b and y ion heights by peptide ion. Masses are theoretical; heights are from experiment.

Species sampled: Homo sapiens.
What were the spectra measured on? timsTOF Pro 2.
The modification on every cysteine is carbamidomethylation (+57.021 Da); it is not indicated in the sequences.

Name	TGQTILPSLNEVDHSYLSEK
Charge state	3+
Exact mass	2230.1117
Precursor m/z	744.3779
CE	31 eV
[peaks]
m/z: 287.1350 | I: 0.20 | assignment: b3
m/z: 476.2715 | I: 0.20 | assignment: y4
m/z: 614.3508 | I: 0.51 | assignment: b6
m/z: 760.8650 | I: 0.08 | assignment: y13^2
m/z: 809.3914 | I: 1.00 | assignment: y14^2
m/z: 865.9334 | I: 0.65 | assignment: y15^2
m/z: 972.9993 | I: 0.36 | assignment: y17^2
m/z: 1077.5211 | I: 0.46 | assignment: y9
m/z: 1320.6067 | I: 0.18 | assignment: y11

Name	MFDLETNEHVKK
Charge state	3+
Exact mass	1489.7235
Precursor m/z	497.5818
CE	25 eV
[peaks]
m/z: 275.2078 | I: 0.32 | assignment: y2
m/z: 279.1162 | I: 0.27 | assignment: b2
m/z: 394.1431 | I: 0.26 | assignment: b3
m/z: 428.2378 | I: 0.10 | assignment: y7^2
m/z: 492.7591 | I: 0.34 | assignment: y8^2
m/z: 511.3351 | I: 0.19 | assignment: y4
m/z: 549.3011 | I: 0.29 | assignment: y9^2
m/z: 606.8146 | I: 1.00 | assignment: y10^2
m/z: 640.3777 | I: 0.14 | assignment: y5
m/z: 680.3488 | I: 0.97 | assignment: y11^2
m/z: 754.4206 | I: 0.16 | assignment: y6
m/z: 855.4683 | I: 0.19 | assignment: y7
m/z: 984.5109 | I: 0.35 | assignment: y8
m/z: 1097.5950 | I: 0.26 | assignment: y9
m/z: 1212.6219 | I: 0.21 | assignment: y10

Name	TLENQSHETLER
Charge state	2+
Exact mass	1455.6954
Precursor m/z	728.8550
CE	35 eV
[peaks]
m/z: 215.1390 | I: 0.20 | assignment: b2
m/z: 304.1616 | I: 0.38 | assignment: y2
m/z: 344.1816 | I: 0.14 | assignment: b3
m/z: 417.2456 | I: 0.38 | assignment: y3
m/z: 458.2245 | I: 0.46 | assignment: b4
m/z: 518.2933 | I: 0.39 | assignment: y4
m/z: 586.2831 | I: 0.29 | assignment: b5
m/z: 647.3359 | I: 0.73 | assignment: y5
m/z: 673.3151 | I: 0.17 | assignment: b6
m/z: 784.3948 | I: 0.52 | assignment: y6
m/z: 810.3741 | I: 0.11 | assignment: b7
m/z: 871.4268 | I: 1.00 | assignment: y7
m/z: 939.4166 | I: 0.21 | assignment: b8
m/z: 999.4854 | I: 0.34 | assignment: y8
m/z: 1040.4644 | I: 0.14 | assignment: b9
m/z: 1113.5283 | I: 0.17 | assignment: y9
m/z: 1153.5483 | I: 0.13 | assignment: b10
m/z: 1242.5709 | I: 0.43 | assignment: y10
m/z: 1282.5909 | I: 0.14 | assignment: b11
m/z: 1355.6550 | I: 0.10 | assignment: y11

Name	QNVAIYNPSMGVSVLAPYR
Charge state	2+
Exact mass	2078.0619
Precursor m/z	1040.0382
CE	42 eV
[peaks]
m/z: 342.1772 | I: 0.82 | assignment: b3
m/z: 413.2143 | I: 0.59 | assignment: b4
m/z: 435.2350 | I: 1.00 | assignment: y3
m/z: 506.2722 | I: 0.83 | assignment: y4
m/z: 526.2984 | I: 0.92 | assignment: b5
m/z: 619.3562 | I: 0.95 | assignment: y5
m/z: 689.3617 | I: 0.55 | assignment: b6
m/z: 718.4246 | I: 0.38 | assignment: y6
m/z: 803.4046 | I: 0.53 | assignment: b7
m/z: 805.4567 | I: 0.70 | assignment: y7
m/z: 961.5466 | I: 0.61 | assignment: y9
m/z: 1179.6190 | I: 0.66 | assignment: y11
m/z: 1274.6198 | I: 0.14 | assignment: b12
m/z: 1276.6719 | I: 0.83 | assignment: y12
m/z: 1390.7147 | I: 0.13 | assignment: y13
m/z: 1553.7781 | I: 0.84 | assignment: y14

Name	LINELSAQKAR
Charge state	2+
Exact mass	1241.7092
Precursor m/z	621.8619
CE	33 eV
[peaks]
m/z: 341.2183 | I: 1.00 | assignment: b3
m/z: 470.2609 | I: 0.96 | assignment: b4
m/z: 502.3096 | I: 0.13 | assignment: y4
m/z: 573.3467 | I: 0.95 | assignment: y5
m/z: 583.3450 | I: 0.34 | assignment: b5
m/z: 660.3787 | I: 0.36 | assignment: y6
m/z: 670.3770 | I: 0.49 | assignment: b6
m/z: 741.4141 | I: 0.38 | assignment: b7
m/z: 773.4628 | I: 0.16 | assignment: y7
m/z: 869.4727 | I: 0.22 | assignment: b8
m/z: 902.5054 | I: 0.68 | assignment: y8
m/z: 997.5677 | I: 0.27 | assignment: b9
m/z: 1016.5483 | I: 0.34 | assignment: y9

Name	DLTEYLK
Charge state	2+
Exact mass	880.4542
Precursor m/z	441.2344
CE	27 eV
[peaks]
m/z: 229.1183 | I: 0.09 | assignment: b2
m/z: 260.1969 | I: 0.16 | assignment: y2
m/z: 330.1660 | I: 0.09 | assignment: b3
m/z: 423.2602 | I: 0.12 | assignment: y3
m/z: 459.2086 | I: 0.14 | assignment: b4
m/z: 552.3028 | I: 0.14 | assignment: y4
m/z: 653.3505 | I: 1.00 | assignment: y5
m/z: 766.4345 | I: 0.08 | assignment: y6

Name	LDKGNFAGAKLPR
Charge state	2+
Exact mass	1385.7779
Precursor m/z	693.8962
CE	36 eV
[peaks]
m/z: 357.2133 | I: 0.23 | assignment: b3
m/z: 414.2347 | I: 0.30 | assignment: b4
m/z: 528.2776 | I: 0.41 | assignment: b5
m/z: 859.5148 | I: 0.20 | assignment: y8
m/z: 973.5578 | I: 0.58 | assignment: y9
m/z: 1030.5792 | I: 1.00 | assignment: y10

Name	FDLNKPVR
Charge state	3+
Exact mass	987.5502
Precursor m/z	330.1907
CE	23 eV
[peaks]
m/z: 307.1927 | I: 0.24 | assignment: y5^2
m/z: 363.7347 | I: 0.56 | assignment: y6^2
m/z: 371.2401 | I: 0.68 | assignment: y3
m/z: 421.2481 | I: 0.38 | assignment: y7^2
m/z: 490.2296 | I: 0.26 | assignment: b4
m/z: 499.3351 | I: 0.35 | assignment: y4
m/z: 613.3780 | I: 1.00 | assignment: y5

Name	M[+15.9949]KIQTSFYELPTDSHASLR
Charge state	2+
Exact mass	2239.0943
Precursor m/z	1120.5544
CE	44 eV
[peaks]
m/z: 785.3900 | I: 0.62 | assignment: y7
m/z: 886.4377 | I: 0.98 | assignment: y8
m/z: 1015.4918 | I: 0.90 | assignment: b8
m/z: 1096.5746 | I: 0.79 | assignment: y10
m/z: 1144.5343 | I: 0.52 | assignment: b9
m/z: 1225.6172 | I: 0.62 | assignment: y11
m/z: 1354.6711 | I: 0.52 | assignment: b11
m/z: 1455.7189 | I: 1.00 | assignment: b12

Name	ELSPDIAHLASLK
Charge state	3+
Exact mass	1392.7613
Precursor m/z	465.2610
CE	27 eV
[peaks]
m/z: 330.1660 | I: 0.23 | assignment: b3
m/z: 334.7081 | I: 0.36 | assignment: y6^2
m/z: 347.2289 | I: 0.13 | assignment: y3
m/z: 370.2267 | I: 0.25 | assignment: y7^2
m/z: 418.2660 | I: 0.36 | assignment: y4
m/z: 426.7687 | I: 0.18 | assignment: y8^2
m/z: 484.2822 | I: 0.21 | assignment: y9^2
m/z: 531.3501 | I: 0.37 | assignment: y5
m/z: 532.8086 | I: 1.00 | assignment: y10^2
m/z: 542.2457 | I: 0.22 | assignment: b5
m/z: 576.3246 | I: 0.62 | assignment: y11^2
m/z: 668.4090 | I: 0.46 | assignment: y6
m/z: 739.4461 | I: 0.53 | assignment: y7
m/z: 852.5302 | I: 0.50 | assignment: y8
m/z: 967.5571 | I: 0.15 | assignment: y9
m/z: 1064.6099 | I: 0.07 | assignment: y10